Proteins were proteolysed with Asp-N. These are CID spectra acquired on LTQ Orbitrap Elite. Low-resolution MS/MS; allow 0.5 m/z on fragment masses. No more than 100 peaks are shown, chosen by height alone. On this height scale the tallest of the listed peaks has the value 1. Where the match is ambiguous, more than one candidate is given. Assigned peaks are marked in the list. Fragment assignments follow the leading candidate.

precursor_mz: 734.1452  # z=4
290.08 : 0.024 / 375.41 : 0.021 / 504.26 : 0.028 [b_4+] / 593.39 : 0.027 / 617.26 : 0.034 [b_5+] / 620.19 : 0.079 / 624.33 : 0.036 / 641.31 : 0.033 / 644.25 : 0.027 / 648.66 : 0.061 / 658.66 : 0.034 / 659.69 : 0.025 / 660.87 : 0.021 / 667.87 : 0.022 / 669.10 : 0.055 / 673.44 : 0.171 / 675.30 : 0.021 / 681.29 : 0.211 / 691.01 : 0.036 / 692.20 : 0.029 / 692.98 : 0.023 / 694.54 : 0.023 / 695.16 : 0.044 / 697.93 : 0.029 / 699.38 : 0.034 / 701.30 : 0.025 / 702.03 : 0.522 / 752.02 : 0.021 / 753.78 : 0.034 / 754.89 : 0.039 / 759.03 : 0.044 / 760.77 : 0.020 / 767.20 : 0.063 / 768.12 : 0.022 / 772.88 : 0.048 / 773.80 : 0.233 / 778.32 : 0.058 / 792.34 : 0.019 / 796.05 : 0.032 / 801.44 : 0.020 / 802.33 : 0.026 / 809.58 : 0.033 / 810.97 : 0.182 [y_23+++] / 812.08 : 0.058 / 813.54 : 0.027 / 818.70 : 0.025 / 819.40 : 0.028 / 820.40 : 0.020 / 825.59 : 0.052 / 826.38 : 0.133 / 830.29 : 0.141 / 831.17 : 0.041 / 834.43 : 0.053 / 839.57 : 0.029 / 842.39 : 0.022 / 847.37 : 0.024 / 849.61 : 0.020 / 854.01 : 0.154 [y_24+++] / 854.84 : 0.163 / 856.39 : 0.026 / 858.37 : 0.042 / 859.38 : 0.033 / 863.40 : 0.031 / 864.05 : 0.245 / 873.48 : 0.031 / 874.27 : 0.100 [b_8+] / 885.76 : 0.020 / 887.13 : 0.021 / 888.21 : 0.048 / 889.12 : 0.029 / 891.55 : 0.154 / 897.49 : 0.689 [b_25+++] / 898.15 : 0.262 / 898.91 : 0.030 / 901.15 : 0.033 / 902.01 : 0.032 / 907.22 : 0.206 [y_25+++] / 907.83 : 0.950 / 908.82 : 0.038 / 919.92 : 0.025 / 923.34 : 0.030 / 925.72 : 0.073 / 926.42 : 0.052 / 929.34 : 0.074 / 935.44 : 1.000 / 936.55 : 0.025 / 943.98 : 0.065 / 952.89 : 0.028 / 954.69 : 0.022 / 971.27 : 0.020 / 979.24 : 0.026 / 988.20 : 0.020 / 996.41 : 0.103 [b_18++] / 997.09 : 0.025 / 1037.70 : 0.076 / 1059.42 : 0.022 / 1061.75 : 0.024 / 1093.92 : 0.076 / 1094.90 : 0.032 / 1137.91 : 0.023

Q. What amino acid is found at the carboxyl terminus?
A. It is leucine or isoleucine (L/I).

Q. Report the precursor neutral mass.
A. With 1.00728 as the proton mass, (m/z − 1.00728) × 4 = 2932.552 Da.

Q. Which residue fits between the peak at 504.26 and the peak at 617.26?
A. The spacing of 113.00 matches leucine or isoleucine (L/I), whose residue mass is 113.08.

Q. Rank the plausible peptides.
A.
1. DVC[+57.0215]EIGEARGYTGQVKQVKVLGVMALL 0.99

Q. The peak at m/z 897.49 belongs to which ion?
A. The signal at m/z 897.49 is annotated b_25+++: the first 25 residues (DVCEIGEARGYTGQVKQVKVLGVMA), charge 3+.

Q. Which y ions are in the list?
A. y23, y24 and y25.

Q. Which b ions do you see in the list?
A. b4, b5, b8, b18 and b25.